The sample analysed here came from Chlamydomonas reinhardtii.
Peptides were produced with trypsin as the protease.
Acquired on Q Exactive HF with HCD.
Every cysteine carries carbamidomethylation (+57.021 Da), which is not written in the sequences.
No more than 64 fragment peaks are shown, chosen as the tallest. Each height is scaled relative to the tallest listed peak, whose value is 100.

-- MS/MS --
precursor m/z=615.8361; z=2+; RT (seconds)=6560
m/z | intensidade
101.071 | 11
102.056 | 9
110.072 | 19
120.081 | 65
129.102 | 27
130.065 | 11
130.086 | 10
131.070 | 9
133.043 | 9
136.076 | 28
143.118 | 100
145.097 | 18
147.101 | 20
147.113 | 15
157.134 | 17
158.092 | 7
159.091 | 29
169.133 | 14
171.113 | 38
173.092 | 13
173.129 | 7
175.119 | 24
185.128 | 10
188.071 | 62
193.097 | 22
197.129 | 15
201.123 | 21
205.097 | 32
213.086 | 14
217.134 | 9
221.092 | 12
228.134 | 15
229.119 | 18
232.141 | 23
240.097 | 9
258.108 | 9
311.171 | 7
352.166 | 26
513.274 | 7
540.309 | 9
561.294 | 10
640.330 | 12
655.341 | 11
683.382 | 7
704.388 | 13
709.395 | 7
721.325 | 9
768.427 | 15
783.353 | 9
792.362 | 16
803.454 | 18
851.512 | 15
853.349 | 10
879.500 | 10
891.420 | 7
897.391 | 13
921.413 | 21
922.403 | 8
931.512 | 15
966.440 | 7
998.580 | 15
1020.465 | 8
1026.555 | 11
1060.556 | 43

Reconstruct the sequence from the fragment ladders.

Neutral mass 1229.658 Da (precursor m/z 615.8361, 2+).

y series, read from the C-terminus, starting from water plus a proton (19.018):
y1 205.097: +186.079 = W
y2 352.166: +147.069 = F
y? 704.388: +352.222 = a gap (residues unknown)
y? 803.454: +99.066 = V
y? 931.512: +128.058 = Q
y? 1060.556: +129.044 = E
Subtracting the last y ion from MH+: 170.11 = a gap (could be A + V, or G + L/I, in either order)

Series: b; read from: N-terminus; start: a proton (1.007):
b2 171.113: +170.106 = a gap (could be A + V, or G + L/I, in either order)
b? 683.382: +512.269 = a gap (residues unknown)
b? 879.500: +196.118 = a gap (could be P + V, in either order)
From the last b ion to the whole peptide (MH+ - H2O): 333.15 = a gap (could be F + W, in either order)

From b 683.382, y 704.388 and the neutral mass: 156.10 = R

The steps fix <gap 170.106>EQVR<gap 196.118>FW, where a mass stands for residues that they leave open.

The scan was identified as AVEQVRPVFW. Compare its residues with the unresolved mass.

170.106 Da is AV, whose residues add up to 170.106.
196.118 Da is PV, whose residues add up to 196.121.
Whole peptide: calculated 1229.656 Da, measured 1229.658.

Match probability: 99%
Peak labels: 143.118: a2; 120.081: immonium F; 1060.556: y8; 171.113: b2; 205.097: y1; 159.091: immonium W; 352.166: y2; 803.454: y6; 851.512: a8; 931.512: y7; 704.388: y5; 101.071: immonium Q; 879.500: b8; 102.056: immonium E; 683.382: b6; 513.274: int EQVR